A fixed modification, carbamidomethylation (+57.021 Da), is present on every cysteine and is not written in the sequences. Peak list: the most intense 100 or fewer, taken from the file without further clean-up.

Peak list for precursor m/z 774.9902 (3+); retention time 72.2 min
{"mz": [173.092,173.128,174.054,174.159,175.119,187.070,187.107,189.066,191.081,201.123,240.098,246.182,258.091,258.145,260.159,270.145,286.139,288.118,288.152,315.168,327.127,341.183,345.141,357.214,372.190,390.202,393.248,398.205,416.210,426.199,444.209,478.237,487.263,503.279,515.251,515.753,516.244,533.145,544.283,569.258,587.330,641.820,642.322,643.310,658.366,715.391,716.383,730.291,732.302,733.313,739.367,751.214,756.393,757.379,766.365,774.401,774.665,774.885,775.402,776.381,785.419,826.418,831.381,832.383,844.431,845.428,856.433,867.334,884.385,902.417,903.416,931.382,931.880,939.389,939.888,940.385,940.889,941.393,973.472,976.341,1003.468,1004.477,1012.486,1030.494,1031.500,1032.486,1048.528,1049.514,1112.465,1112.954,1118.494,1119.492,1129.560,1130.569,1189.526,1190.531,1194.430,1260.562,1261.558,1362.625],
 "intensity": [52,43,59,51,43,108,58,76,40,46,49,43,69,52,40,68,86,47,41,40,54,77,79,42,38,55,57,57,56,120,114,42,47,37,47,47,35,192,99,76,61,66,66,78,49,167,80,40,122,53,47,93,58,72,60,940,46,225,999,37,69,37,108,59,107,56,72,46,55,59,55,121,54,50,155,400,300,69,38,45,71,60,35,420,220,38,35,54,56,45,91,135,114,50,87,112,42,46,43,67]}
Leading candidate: VGTGEPCCDW(+31.99)VGEEGAGHFVK, fairly high
Mods: dioxidation on W10
Formula: C98H143N27O35S2
Mass error: -8.3 ppm
Intensity explained: 36%
Precursor neutral mass: 2321.949 Da
Order not shown by the fragments: G2-T3, P6-D9, G17-H18, V20-K21
What each peak is: 246.182 y2, 258.145 b3, 286.139 internal-VGE, 288.118 internal-TGE, 315.168 b4, 345.141 internal-GTGE, 393.248 y3, 426.199 b5-H2O, 444.209 b5, 478.237 y9-H2O^2, 515.753 y10^2, 533.145 internal-PCCD, 587.330 y5, 658.366 y6, 715.391 y7, 751.214 internal-PCCDW(+31.99), 826.418 y8-H2O, 844.431 y8, 845.428 y8 iso1, 931.382 y16-H2O^2, 931.880 y16-H2O^2 iso1, 940.385 y16^2, 940.889 y16^2 iso1, 941.393 y16^2 iso2, 973.472 y9, 976.341 b9, 1012.486 y10-H2O, 1030.494 y10, 1031.500 y10 iso1, 1112.465 y20^2, 1129.560 y11, 1130.569 y11 iso1, 1194.430 b10

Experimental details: Sample species: Cricetulus griseus. Experimental condition: strain: CHO-K1 (monoclonal antibody producing); material: cells; medium: SFM-II; treatment: 37 °C (no shift). Digestion: trypsin. Precursors were fragmented using HCD; instrument: Orbitrap Eclipse.